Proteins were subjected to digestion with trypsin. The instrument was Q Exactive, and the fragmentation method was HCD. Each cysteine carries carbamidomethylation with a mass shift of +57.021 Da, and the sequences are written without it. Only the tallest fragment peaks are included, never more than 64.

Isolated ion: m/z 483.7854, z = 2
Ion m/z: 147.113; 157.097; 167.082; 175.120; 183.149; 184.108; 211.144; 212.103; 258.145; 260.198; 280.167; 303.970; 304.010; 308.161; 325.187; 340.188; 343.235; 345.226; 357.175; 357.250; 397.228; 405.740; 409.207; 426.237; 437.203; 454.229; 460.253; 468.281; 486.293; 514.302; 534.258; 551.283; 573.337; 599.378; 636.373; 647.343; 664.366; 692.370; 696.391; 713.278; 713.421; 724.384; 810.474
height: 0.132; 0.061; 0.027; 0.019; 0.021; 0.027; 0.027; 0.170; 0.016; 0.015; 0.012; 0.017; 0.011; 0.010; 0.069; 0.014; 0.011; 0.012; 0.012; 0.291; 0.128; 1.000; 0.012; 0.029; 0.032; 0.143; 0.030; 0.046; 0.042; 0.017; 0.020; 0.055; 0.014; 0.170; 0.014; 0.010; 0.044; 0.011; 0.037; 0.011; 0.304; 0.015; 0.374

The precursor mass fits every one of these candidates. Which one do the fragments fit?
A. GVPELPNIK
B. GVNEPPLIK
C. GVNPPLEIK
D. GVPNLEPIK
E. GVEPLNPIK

D; GVPNLEPIK. Matches (b and y ions) = 6 for A, 5 for B, 6 for C, 9 for D and 6 for E.

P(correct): 99%
Peak identities: y(1) = 147.113, y(2) = 260.198, y(3) = 357.250, y(4) = 486.293, y(5) = 599.378, y(6) = 713.421, y(7) = 810.474, y(7) 2+ = 405.740, b(2) = 157.097, y(4)-H2O = 468.281, y(6)-NH3 = 696.391, y(7)-NH3 2+ = 397.228, internal PI-CO = 183.149, internal PN-CO = 184.108, internal PI = 211.144, internal PN = 212.103, internal PNL = 325.187, internal LEP = 340.188, internal NLE = 357.175, internal PNLE = 454.229, internal PNLEP = 551.283, internal PNLEPI = 664.366